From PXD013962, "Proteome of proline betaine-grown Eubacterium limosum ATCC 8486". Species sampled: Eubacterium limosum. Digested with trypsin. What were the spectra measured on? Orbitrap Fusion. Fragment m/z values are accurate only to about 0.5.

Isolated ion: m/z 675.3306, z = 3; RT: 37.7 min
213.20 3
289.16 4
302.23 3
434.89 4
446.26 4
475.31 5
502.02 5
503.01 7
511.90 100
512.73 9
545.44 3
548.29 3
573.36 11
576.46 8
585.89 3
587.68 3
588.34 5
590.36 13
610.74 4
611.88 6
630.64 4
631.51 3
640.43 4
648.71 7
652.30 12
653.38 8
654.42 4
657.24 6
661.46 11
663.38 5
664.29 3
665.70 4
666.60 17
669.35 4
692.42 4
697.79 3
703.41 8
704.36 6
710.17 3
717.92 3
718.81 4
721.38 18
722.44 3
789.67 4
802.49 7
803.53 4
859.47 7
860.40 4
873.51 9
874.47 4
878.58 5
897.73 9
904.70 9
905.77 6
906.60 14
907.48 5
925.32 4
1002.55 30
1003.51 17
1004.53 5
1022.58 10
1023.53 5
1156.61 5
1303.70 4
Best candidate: VLFDLDVAEPGFMDSVNR, 0.99
Elemental formula: C90H138N22O29S
Calculated mass: 2022.9721 Da
Intensity explained: 65%
Backbone bonds with an ion: 10 of 17
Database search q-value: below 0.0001
Residues the ladder does not order: V1-L2, F3-L5, P10-G11, D14-V16, N17-R18
Peak identities: y2 at 289.16, y5 at 590.36, y6 at 721.38, y7^2+ at 434.89, y9 at 1022.58, y9^2+ at 511.90, y10^2+ at 576.46, y11^2+ at 611.88, y12^2+ at 661.46, y13^2+ at 718.81, y16^2+ at 906.60, b2 at 213.20, b5 at 588.34, b6 at 703.41, b7 at 802.49, b8 at 873.51, b9 at 1002.55, b11 at 1156.61, b12 at 1303.70, b13^2+ at 717.92, y5-17 at 573.36, y16-18^2+ at 897.73, b16-18^2+ at 859.47, b12^2+ or y12-18^2+ at 652.30, y6 isotope at 722.44, b7 isotope at 803.53, b8 isotope at 874.47, b9 isotope at 1003.51, y9 isotope at 1023.53